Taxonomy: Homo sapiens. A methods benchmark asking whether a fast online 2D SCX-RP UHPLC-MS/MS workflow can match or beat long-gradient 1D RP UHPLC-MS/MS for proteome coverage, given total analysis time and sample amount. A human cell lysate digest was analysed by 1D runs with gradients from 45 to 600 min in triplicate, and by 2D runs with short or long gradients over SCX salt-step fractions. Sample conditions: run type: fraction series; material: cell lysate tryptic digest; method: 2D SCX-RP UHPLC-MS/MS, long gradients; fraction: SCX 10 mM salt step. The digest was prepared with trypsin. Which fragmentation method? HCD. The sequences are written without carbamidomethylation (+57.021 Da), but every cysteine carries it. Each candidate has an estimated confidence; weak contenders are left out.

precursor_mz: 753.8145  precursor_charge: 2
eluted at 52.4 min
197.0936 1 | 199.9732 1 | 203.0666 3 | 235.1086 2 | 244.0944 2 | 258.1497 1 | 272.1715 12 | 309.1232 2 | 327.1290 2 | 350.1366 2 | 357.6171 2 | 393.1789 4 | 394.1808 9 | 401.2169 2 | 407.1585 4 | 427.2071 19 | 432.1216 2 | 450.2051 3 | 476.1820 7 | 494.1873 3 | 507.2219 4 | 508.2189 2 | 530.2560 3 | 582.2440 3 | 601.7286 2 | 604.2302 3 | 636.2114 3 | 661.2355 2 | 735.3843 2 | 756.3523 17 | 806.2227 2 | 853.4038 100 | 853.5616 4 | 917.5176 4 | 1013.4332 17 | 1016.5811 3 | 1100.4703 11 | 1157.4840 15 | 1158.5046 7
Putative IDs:
1) SDFGSCPPEEQ[Deamidated]PR: almost certain, 99%
PTMs: deamidation on Q11
Molecular formula: C62H91N17O25S
Calculated mass: 1505.6093 Da
Error: +3.4 ppm
Intensity explained: 78%
Protein: Esterase OVCA2 (OVCA2, Q8WZ82)
Protein positions: 59-71
Species: Homo sapiens
Labelled peaks:
272.1715: y2+
401.2169: y3+
530.2560: y4+
756.3523: y6+
853.4038: y7+
427.2071: y7++
1013.4332: y8+
507.2219: y8++
1100.4703: y9+
1157.4840: y10+
203.0666: b2+
350.1366: b3+
407.1585: b4+
494.1873: b5+
476.1820: b5-H2O+
636.2114: b6-H2O+
582.2440: int. PPEEQ[Deamidated]